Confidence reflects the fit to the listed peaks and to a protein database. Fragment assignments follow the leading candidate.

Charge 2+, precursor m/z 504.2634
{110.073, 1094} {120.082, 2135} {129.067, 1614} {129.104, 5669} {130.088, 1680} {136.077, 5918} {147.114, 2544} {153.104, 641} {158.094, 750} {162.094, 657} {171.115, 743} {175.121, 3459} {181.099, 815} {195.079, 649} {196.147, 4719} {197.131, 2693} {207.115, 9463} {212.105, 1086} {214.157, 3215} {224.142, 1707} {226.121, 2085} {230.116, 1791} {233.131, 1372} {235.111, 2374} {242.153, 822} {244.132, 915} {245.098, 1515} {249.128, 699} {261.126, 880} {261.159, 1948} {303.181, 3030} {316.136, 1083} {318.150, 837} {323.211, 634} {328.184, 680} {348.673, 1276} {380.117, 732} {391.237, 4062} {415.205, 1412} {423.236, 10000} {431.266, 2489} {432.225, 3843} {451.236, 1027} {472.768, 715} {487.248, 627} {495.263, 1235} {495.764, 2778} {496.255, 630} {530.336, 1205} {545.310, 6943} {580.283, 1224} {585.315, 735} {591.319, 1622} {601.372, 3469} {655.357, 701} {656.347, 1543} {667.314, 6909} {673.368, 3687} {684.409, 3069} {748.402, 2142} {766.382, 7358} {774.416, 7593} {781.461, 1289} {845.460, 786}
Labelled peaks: 175.121 = y1 +R, 451.236 = y3 +M[+31.9898]L, 580.283 = y4 +E, 667.314 = y5 +S, 766.382 = y6 +V, 242.153 = b2 +QI, 158.094 = y1-NH3, 224.142 = b2-H2O, 323.211 = b3-H2O, 214.157 = a2, 495.263 = p-H2O++
First choice: QIVSEM[+31.9898]LR
Certainty: fairly high, 90%
Monoisotopic mass: 1006.5117 Da; Precursor mass error: +0.5 ppm; Intensity explained: 19%; Bonds covered: 5 of 7; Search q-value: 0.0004; Observed mass: 1006.512 Da; Residues the ladder does not order: Q1-I2, M6-L7

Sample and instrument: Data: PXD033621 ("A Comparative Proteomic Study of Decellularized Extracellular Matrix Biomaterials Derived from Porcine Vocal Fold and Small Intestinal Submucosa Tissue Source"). Species: Sus scrofa. The sample: material: small intestinal submucosa; treatment: decellularized (commercial). Protein digestion was performed with trypsin. The data come from Orbitrap Fusion.